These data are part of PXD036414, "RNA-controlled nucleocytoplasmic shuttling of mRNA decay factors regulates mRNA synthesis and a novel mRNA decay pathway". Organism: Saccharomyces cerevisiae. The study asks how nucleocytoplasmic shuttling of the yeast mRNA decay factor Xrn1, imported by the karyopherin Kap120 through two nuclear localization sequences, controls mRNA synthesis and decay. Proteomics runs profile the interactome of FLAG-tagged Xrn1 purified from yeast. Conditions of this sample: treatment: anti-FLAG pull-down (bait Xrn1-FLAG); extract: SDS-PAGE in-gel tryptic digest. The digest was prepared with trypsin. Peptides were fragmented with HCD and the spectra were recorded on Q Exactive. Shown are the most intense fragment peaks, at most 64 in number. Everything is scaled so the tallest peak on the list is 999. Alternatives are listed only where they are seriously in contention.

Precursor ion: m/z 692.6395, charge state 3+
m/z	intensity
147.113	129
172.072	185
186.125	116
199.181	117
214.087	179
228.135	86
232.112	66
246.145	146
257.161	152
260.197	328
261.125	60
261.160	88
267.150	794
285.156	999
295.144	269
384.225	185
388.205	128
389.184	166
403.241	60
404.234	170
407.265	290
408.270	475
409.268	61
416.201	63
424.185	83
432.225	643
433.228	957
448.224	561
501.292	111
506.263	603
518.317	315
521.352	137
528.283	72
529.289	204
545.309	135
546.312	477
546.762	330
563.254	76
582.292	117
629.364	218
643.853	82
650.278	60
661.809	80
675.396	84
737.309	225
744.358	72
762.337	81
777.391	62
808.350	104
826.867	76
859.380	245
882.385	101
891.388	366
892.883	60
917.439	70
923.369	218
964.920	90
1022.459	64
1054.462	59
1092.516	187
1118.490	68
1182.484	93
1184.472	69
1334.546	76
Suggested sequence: FFEENKVC(cam)VDASSDPM(ox)GK
Certainty: 99%
Formula: C88H134N22O32S2; Calculated mass: 2074.8976 Da; Backbone bonds with an ion: 13 of 17; Protein: Nucleolar pre-ribosomal-associated protein 1 (URB1, P34241); Position in protein: 989-1006; Species: Saccharomyces cerevisiae; Observed mass: 2074.897 Da; Stretches of unproven order: N5-V7, P15-G17
Marked peaks: 147.113 = y(1)+; 448.224 = y(4)+; 563.254 = y(5)+; 650.278 = y(6)+; 737.309 = y(7)+; 808.350 = y(8)+; 923.369 = y(9)+; 1022.459 = y(10)+; 1182.484 = y(11)+; 762.337 = y(14)++; 826.867 = y(15)++; 891.388 = y(16)++; 964.920 = y(17)++; 295.144 = b(2)+; 424.185 = b(3)+; 1054.462 = b(8)+; 186.125 = y(2)-H2O+; 384.225 = y(4)-CH4SO+; 859.380 = y(9)-CH4SO+; 882.385 = y(16)-H2O++; 389.184 = b(6)-H2O++; 267.150 = a(2)+